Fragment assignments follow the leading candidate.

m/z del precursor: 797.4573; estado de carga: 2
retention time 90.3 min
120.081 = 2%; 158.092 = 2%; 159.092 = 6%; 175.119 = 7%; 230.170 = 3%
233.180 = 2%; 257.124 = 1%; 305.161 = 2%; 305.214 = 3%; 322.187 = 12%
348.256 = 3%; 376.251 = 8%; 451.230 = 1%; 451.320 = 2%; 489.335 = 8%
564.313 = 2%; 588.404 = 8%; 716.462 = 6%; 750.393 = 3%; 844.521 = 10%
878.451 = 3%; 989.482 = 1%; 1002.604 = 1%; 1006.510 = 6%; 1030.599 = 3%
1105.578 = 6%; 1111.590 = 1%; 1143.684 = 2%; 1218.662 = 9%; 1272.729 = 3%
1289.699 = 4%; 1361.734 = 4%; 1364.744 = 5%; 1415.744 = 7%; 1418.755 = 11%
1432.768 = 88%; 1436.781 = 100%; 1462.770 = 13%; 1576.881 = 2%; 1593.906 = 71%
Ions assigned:
mz,ion
175.119,y1 +R
322.187,y2 +F
451.230,y3 +E
564.313,y4 +L
750.393,y5 +W
878.451,y6 +Q
1006.510,y7 +Q
1105.578,y8 +V
1218.662,y9 +L
376.251,b1 +(+304.21)-A
489.335,b2 +L
588.404,b3 +V
716.462,b4 +Q
844.521,b5 +Q
1030.599,b6 +W
1143.684,b7 +L
1272.729,b8 +E
158.092,y1-NH3
305.161,y2-NH3
989.482,y7-NH3
348.256,a1
1002.604,a6
1593.906,p
120.081,immonium F
159.092,immonium W
305.214,whole tag
Candidates:
#1 (+304.21)-ALVQQWLEFR	0.99
Modified residues: a TMTpro tag on the N-terminus
Calculated mass: 1592.9000 Da
Precursor error: +0.1 ppm
Explained intensity: 44%
Backbone bonds with an ion: 9 of 9
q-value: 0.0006
From protein: Eukaryotic translation elongation factor 1 epsilon 1 (Eef1e1, A0A8I6A4G8)
Residues: 69-78
Measured neutral mass: 1592.900 Da
Residues whose order the peaks leave open: none

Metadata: The sample is from Rattus norvegicus. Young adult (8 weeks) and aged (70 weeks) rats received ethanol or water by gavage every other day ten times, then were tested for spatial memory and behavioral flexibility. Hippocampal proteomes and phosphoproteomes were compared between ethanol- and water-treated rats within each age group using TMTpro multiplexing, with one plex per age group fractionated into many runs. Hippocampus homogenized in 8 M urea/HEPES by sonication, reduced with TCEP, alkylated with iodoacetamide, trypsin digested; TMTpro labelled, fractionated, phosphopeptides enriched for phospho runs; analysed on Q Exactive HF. Conditions of this sample: material: hippocampus; time: aged (70 weeks old at start); tmt mix: ethanol gavage and water gavage rats; fraction: 19. The digestion used trypsin. Measured on Q Exactive HF.